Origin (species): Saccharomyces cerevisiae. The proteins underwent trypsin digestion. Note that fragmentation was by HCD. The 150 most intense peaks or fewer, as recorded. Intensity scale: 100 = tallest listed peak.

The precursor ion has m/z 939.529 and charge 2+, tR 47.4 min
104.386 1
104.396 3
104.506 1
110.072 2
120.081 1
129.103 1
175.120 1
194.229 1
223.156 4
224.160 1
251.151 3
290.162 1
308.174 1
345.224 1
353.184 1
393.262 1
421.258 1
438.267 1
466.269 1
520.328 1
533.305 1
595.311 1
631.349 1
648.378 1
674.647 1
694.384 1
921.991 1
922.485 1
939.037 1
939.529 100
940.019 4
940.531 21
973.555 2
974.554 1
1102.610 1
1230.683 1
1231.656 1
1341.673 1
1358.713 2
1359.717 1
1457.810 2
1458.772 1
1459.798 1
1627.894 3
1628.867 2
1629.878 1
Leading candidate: HIGIVQQEPVLMSGTIR
Certainty: 0.90
Modified residues: none; Explained intensity: 16%; Protein: ATP-dependent permease MDL2, mitochondrial (MDL2, P33311); Protein's organism: Saccharomyces cerevisiae; Measured neutral mass: 1877.043 Da
Assigned peaks:
175.12,y1 +R
533.31,y5
973.56,y9
1102.61,y10 +E
1358.71,y12 +QQ
1457.81,y13 +V
1627.89,y15 +GI
251.15,b2 +HI
308.17,b3 +G
421.26,b4 +I
520.33,b5 +V
648.38,b6 +Q
1341.67,y12-NH3
290.16,b3-H2O
631.35,b6-NH3
223.16,a2
393.26,a4
110.07,immonium H
224.16,a2 isotope
974.55,y9 isotope
1359.72,y12 isotope